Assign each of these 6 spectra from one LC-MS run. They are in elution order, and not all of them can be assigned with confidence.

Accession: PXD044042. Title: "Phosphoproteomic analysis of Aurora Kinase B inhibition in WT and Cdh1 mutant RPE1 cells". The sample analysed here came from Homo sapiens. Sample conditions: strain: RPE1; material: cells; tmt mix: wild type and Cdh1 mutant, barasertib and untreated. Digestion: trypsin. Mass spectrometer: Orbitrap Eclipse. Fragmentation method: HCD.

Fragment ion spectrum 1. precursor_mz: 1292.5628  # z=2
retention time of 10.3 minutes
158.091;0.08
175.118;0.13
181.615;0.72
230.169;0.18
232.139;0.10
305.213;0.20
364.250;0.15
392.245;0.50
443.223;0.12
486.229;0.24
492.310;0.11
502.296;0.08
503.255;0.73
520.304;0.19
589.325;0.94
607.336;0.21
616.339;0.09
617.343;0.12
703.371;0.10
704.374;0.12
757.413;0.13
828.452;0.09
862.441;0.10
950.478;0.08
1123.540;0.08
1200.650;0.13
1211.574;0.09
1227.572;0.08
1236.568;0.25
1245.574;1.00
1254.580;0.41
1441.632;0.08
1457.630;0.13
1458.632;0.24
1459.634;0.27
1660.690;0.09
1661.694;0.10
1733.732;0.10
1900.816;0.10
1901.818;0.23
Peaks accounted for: 175.118 [y1 +R] | 232.139 [y2 +G] | 503.255 [y5 +PSS] | 616.339 [y6 +L] | 703.371 [y7 +S] | 392.245 [b1 +(+304.21)-S] | 520.304 [b2 +Q] | 158.091 [y1-NH3] | 486.229 [y5-NH3] | 502.296 [b2-H2O] | 589.325 [b3-H3PO4] | 757.413 [b5-H3PO4] | 828.452 [b6-H3PO4] | 364.250 [a1] | 492.310 [a2] | 305.213 [tag ion]
Top candidate: (+304.21)-SQS(+79.97)PAASDC(+57.02)SSSSSSASLPSSGR
Estimated probability: 0.80
Alternatives: (+304.21)-SQSPAAS(+79.97)DC(+57.02)SSSSSSASLPSSGR (confidence 0.05)
Positional isomers that this scan does not fully resolve.

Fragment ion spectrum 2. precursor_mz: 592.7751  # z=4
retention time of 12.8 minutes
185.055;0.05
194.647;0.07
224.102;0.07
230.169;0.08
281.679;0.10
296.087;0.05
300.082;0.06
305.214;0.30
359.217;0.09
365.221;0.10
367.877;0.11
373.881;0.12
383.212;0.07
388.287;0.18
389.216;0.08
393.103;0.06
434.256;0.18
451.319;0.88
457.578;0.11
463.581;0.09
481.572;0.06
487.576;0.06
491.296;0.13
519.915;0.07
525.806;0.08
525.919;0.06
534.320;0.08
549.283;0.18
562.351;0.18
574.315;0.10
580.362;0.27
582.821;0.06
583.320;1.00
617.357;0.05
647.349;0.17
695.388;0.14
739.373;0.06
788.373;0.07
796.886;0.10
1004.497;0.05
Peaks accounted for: 451.319 [y1 +K(+304.21)] | 580.362 [y2 +E] | 695.388 [y3 +D] | 434.256 [b1 +(+304.21)-E] | 549.283 [b2 +D] | 491.296 [b3(2+) +K(+304.21)] | 562.351 [y2-H2O] | 281.679 [y2-H2O(2+)] | 525.806 [b4-H3PO4(2+)] | 583.320 [b5-H3PO4(2+)] | 647.349 [b6-H3PO4(2+)] | 305.214 [tag ion]
Top candidate: (+304.21)-EDK(+304.21)S(+79.97)DQS(+79.97)DDEK(+304.21)
Estimated probability: 0.99

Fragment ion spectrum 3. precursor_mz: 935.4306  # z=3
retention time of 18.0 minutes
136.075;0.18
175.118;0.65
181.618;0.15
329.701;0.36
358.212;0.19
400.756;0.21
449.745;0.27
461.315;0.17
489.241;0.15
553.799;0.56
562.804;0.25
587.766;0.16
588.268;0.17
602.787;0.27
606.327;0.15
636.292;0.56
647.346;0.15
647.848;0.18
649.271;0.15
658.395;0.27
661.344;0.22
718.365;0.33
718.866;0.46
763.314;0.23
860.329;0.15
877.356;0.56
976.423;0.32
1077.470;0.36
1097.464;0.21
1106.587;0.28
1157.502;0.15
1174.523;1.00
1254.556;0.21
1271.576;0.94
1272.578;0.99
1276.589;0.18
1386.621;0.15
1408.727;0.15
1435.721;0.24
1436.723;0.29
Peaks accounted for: 175.118 [y1 +R] | 489.241 [y4 +AQD] | 649.271 [y5 +C(+57.02)] | 763.314 [y6 +N] | 877.356 [y7 +N] | 976.423 [y8 +V] | 1077.470 [y9 +T] | 1174.523 [y10 +P] | 587.766 [y10(2+)] | 1271.576 [y11 +P] | 636.292 [y11(2+)] | 461.315 [b1 +(+304.21)-R] | 602.787 [b7(2+)] | 860.329 [y7-NH3] | 1157.502 [y10-NH3] | 1254.556 [y11-NH3] | 658.395 [b3-H3PO4] | 329.701 [b3-H3PO4(2+)] | 358.212 [b4-H3PO4(2+)] | 1106.587 [b7-H3PO4] | 553.799 [b7-H3PO4(2+)] | 661.344 [b9-H3PO4(2+)] | 1435.721 [b10-H3PO4] | 718.365 [b10-H3PO4(2+)] | 136.075 [immonium Y] | 588.268 [y10(2+)+i] | 718.866 [b10-H3PO4(2+)+i] | 1272.578 [y11+i] | 1436.723 [b10-H3PO4+i]
Top candidate: (+304.21)-RQS(+79.97)GLYDSQNPPTVNNC(+57.02)AQDR
Estimated probability: 0.99

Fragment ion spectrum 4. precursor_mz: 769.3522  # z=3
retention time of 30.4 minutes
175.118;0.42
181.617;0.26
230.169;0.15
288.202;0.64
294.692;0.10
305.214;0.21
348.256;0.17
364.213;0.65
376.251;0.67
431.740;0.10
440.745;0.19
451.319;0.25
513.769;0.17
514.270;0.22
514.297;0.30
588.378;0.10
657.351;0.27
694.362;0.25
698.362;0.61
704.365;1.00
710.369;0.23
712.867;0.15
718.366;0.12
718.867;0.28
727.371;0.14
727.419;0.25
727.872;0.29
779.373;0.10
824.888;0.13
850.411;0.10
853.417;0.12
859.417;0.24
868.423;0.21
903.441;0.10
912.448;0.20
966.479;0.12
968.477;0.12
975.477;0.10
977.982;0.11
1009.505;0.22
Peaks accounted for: 175.118 [y1 +R] | 288.202 [y2 +L] | 514.297 [y4 +PE] | 727.419 [y6 +GR] | 364.213 [y6(2+)] | 513.769 [y9(2+) +PSD] | 376.251 [b1 +(+304.21)-A] | 912.448 [y8-NH3] | 1009.505 [y9-NH3] | 727.371 [y14-H3PO4(2+)] | 657.351 [b4-H3PO4] | 348.256 [a1] | 305.214 [tag ion]
Top candidate: (+304.21)-APS(+79.97)DSS(+79.97)LGTPSDGRPELR
Estimated probability: 0.35
Alternatives: (+304.21)-APS(+79.97)DSSLGT(+79.97)PSDGRPELR (confidence 0.30); (+304.21)-APS(+79.97)DS(+79.97)SLGTPSDGRPELR (confidence 0.25)
Positional isomers that this scan does not fully resolve.

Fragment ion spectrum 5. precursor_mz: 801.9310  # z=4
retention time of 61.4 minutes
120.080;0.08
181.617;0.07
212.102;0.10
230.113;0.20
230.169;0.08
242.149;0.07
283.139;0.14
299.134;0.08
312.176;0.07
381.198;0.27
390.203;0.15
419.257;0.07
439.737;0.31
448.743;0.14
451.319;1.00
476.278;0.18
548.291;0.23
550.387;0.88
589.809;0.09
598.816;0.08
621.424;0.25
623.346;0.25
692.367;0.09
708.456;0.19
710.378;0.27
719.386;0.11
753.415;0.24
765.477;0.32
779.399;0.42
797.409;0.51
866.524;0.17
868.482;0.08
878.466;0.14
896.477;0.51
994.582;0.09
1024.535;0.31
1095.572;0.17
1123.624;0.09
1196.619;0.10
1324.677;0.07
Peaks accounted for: 451.319 [y1 +K(+304.21)] | 550.387 [y2 +V] | 621.424 [y3 +A] | 708.456 [y4 +S] | 765.477 [y5 +G] | 866.524 [y6 +T] | 994.582 [y8 +GA] | 1123.624 [y9 +E] | 419.257 [b1 +(+304.21)-N] | 476.278 [b2 +G] | 623.346 [b3 +F] | 710.378 [b4 +S] | 797.409 [b5 +S] | 896.477 [b6 +V] | 1024.535 [b7 +Q] | 1095.572 [b8 +A] | 1196.619 [b9 +T] | 1324.677 [b10 +Q] | 692.367 [b4-H2O] | 779.399 [b5-H2O] | 878.466 [b6-H2O] | 868.482 [a6] | 212.102 [int(TQ-H2O)] | 230.113 [int(TQ)] | 242.149 [int(QL)] | 120.080 [immonium F]
Top candidate: (+304.21)-NGFSSVQATQLQTTQSVEGATGSAVK(+304.21)
Estimated probability: 0.99

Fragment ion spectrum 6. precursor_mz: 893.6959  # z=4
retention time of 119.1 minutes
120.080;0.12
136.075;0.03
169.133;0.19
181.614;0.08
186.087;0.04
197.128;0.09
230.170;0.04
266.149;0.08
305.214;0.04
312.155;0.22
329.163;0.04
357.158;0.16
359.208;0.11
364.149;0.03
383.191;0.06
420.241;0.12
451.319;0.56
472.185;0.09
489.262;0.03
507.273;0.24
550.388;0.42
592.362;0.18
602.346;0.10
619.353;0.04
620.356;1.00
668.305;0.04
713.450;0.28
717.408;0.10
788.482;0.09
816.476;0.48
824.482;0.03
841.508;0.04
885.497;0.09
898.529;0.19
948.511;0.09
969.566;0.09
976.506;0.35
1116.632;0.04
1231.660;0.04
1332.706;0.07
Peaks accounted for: 451.319 [y1 +K(+304.21)] | 550.388 [y2 +V] | 713.450 [y3 +Y] | 841.508 [y4 +Q] | 898.529 [y5 +G] | 969.566 [y6 +A] | 1116.632 [y7 +F] | 1231.660 [y8 +D] | 1332.706 [y9 +T] | 420.241 [b1 +(+304.21)-D] | 507.273 [b2 +S] | 620.356 [b3 +L] | 717.408 [b4 +P] | 816.476 [b5 +V] | 976.506 [b6 +C(+57.02)] | 824.482 [y4-NH3] | 489.262 [b2-H2O] | 602.346 [b3-H2O] | 592.362 [a3] | 788.482 [a5] | 948.511 [a6] | 169.133 [int(PV-CO)] | 186.087 [int(GQ)] | 197.128 [int(PV)] | 312.155 [int(PVD)] | 357.158 [int(PVC(+57.02))] | 364.149 [int(TDF)] | 383.191 [int(PVDA)] | 472.185 [int(C(+57.02)PVD)] | 668.305 [int(PVC(+57.02)PVD)] | 120.080 [immonium F] | 136.075 [immonium Y] | 305.214 [tag ion]
Top candidate: (+304.21)-DSLPVC(+57.02)PVDASGC(+57.02)FTTEVTDFAGQYVK(+304.21)
Estimated probability: 0.99